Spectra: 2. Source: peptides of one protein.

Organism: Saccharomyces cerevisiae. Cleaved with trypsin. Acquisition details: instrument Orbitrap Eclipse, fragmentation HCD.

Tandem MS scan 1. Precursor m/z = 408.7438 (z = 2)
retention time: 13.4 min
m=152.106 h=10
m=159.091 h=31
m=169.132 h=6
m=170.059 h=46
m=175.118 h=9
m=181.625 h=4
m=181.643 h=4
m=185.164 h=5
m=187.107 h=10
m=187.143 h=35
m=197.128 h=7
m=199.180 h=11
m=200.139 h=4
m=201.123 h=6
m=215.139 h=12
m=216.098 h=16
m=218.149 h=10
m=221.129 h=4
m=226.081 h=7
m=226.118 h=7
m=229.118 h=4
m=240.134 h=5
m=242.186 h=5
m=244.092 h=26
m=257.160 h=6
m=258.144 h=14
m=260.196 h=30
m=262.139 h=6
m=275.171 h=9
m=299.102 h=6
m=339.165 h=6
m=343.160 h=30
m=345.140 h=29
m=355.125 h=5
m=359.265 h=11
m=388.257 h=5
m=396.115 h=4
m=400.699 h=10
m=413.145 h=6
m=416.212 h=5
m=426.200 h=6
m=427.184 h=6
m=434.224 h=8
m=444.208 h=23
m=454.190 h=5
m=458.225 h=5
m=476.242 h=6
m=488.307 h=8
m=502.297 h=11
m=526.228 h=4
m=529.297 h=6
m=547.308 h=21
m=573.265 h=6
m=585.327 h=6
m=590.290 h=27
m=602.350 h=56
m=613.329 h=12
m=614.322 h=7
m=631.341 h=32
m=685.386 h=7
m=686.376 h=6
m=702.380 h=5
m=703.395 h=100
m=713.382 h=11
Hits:
  LTNEVIK (99%)
Peak labels:
m=152.106 h=10 (n/a)
m=159.091 h=31 (n/a)
m=169.132 h=6 (n/a)
m=170.059 h=46 (n/a)
m=175.118 h=9 (n/a)
m=181.625 h=4 (n/a)
m=181.643 h=4 (n/a)
m=185.164 h=5 (n/a)
m=187.107 h=10 (n/a)
m=187.143 h=35 (a2)
m=197.128 h=7 (b2-H2O)
m=199.180 h=11 (n/a)
m=200.139 h=4 (n/a)
m=201.123 h=6 (n/a)
m=215.139 h=12 (b2)
m=216.098 h=16 (n/a)
m=218.149 h=10 (n/a)
m=221.129 h=4 (n/a)
m=226.081 h=7 (n/a)
m=226.118 h=7 (n/a)
m=229.118 h=4 (n/a)
m=240.134 h=5 (n/a)
m=242.186 h=5 (y2-H2O)
m=244.092 h=26 (n/a)
m=257.160 h=6 (n/a)
m=258.144 h=14 (n/a)
m=260.196 h=30 (y2)
m=262.139 h=6 (n/a)
m=275.171 h=9 (n/a)
m=299.102 h=6 (n/a)
m=339.165 h=6 (n/a)
m=343.160 h=30 (internal NEV)
m=345.140 h=29 (internal TNE)
m=355.125 h=5 (n/a)
m=359.265 h=11 (y3)
m=388.257 h=5 (n/a)
m=396.115 h=4 (n/a)
m=400.699 h=10 (n/a)
m=413.145 h=6 (n/a)
m=416.212 h=5 (n/a)
m=426.200 h=6 (n/a)
m=427.184 h=6 (n/a)
m=434.224 h=8 (n/a)
m=444.208 h=23 (internal TNEV)
m=454.190 h=5 (n/a)
m=458.225 h=5 (b4)
m=476.242 h=6 (n/a)
m=488.307 h=8 (y4)
m=502.297 h=11 (n/a)
m=526.228 h=4 (n/a)
m=529.297 h=6 (n/a)
m=547.308 h=21 (n/a)
m=573.265 h=6 (n/a)
m=585.327 h=6 (y5-NH3)
m=590.290 h=27 (n/a)
m=602.350 h=56 (y5)
m=613.329 h=12 (n/a)
m=614.322 h=7 (n/a)
m=631.341 h=32 (n/a)
m=685.386 h=7 (y6-H2O)
m=686.376 h=6 (y6-NH3)
m=702.380 h=5 (n/a)
m=703.395 h=100 (y6)
m=713.382 h=11 (n/a)

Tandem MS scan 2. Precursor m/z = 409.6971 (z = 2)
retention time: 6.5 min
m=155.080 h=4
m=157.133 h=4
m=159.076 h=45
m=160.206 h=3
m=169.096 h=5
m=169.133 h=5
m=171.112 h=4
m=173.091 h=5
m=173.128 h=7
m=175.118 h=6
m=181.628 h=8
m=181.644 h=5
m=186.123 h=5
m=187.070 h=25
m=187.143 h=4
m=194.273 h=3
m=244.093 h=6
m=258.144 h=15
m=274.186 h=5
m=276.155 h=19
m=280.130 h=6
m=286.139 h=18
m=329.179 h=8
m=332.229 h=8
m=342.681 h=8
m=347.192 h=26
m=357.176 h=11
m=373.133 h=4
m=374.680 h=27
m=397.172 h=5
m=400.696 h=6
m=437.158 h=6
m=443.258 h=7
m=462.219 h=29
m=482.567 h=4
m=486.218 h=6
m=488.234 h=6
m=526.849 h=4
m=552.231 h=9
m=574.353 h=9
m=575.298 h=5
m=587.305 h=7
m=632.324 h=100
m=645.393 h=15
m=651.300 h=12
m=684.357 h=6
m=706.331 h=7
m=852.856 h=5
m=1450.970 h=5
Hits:
  GEGLDAEK (99%)
Peak labels:
m=155.080 h=4 (n/a)
m=157.133 h=4 (n/a)
m=159.076 h=45 (a2)
m=160.206 h=3 (n/a)
m=169.096 h=5 (n/a)
m=169.133 h=5 (n/a)
m=171.112 h=4 (internal GL)
m=173.091 h=5 (n/a)
m=173.128 h=7 (n/a)
m=175.118 h=6 (n/a)
m=181.628 h=8 (n/a)
m=181.644 h=5 (n/a)
m=186.123 h=5 (n/a)
m=187.070 h=25 (b2)
m=187.143 h=4 (n/a)
m=194.273 h=3 (n/a)
m=244.093 h=6 (b3)
m=258.144 h=15 (y2-H2O)
m=274.186 h=5 (n/a)
m=276.155 h=19 (y2)
m=280.130 h=6 (n/a)
m=286.139 h=18 (internal GLD)
m=329.179 h=8 (y3-H2O)
m=332.229 h=8 (n/a)
m=342.681 h=8 (n/a)
m=347.192 h=26 (y3)
m=357.176 h=11 (b4)
m=373.133 h=4 (n/a)
m=374.680 h=27 (n/a)
m=397.172 h=5 (n/a)
m=400.696 h=6 (precursor-H2O^2+)
m=437.158 h=6 (n/a)
m=443.258 h=7 (n/a)
m=462.219 h=29 (y4)
m=482.567 h=4 (n/a)
m=486.218 h=6 (n/a)
m=488.234 h=6 (n/a)
m=526.849 h=4 (n/a)
m=552.231 h=9 (n/a)
m=574.353 h=9 (n/a)
m=575.298 h=5 (y5)
m=587.305 h=7 (n/a)
m=632.324 h=100 (y6)
m=645.393 h=15 (n/a)
m=651.300 h=12 (n/a)
m=684.357 h=6 (n/a)
m=706.331 h=7 (n/a)
m=852.856 h=5 (n/a)
m=1450.970 h=5 (n/a)

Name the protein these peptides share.
Vacuolar protein sorting-associated protein 62 (VPS62, P53285).

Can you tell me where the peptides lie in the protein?
LTNEVIK (273-279), GEGLDAEK (418-425).

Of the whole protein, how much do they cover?
15/467 residues (3%).